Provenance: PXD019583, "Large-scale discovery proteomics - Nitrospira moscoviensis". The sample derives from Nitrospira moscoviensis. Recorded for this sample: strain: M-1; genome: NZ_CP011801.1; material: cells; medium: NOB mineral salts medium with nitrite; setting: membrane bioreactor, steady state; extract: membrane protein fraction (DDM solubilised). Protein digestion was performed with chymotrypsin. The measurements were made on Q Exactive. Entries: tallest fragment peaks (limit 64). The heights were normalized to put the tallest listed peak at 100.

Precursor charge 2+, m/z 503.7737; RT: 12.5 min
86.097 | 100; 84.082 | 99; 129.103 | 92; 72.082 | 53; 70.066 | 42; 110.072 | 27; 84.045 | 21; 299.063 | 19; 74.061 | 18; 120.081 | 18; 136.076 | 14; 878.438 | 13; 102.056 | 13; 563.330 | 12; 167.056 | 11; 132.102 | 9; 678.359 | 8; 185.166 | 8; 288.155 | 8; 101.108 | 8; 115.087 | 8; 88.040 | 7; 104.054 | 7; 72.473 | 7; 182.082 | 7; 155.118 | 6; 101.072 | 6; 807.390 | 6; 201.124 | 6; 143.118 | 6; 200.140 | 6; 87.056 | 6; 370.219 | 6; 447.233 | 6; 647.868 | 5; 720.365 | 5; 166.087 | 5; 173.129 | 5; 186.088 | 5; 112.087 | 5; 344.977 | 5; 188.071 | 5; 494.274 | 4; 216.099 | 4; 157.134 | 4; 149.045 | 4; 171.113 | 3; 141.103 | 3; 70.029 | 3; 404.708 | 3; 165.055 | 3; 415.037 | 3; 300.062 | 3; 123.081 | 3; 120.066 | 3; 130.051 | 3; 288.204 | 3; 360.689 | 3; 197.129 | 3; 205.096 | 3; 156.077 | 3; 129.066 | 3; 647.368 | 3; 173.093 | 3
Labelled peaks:
166.087	y1 +F
563.330	y5
678.359	y6 +D
878.438	y8 +AE
200.140	b2 +KA
101.108	a1
84.045	immonium E-H2O
84.082	immonium K-NH3
86.097	immonium L/I
88.040	immonium D
102.056	immonium E
112.087	immonium R-NH3
120.081	immonium F
Proposed sequence: KAEDLGRAF
ID confidence: 85%
Molecular formula: C44H71N13O14 | Mass error: +8.4 ppm | Matched intensity: 40% | Backbone bonds with an ion: 5 of 8 | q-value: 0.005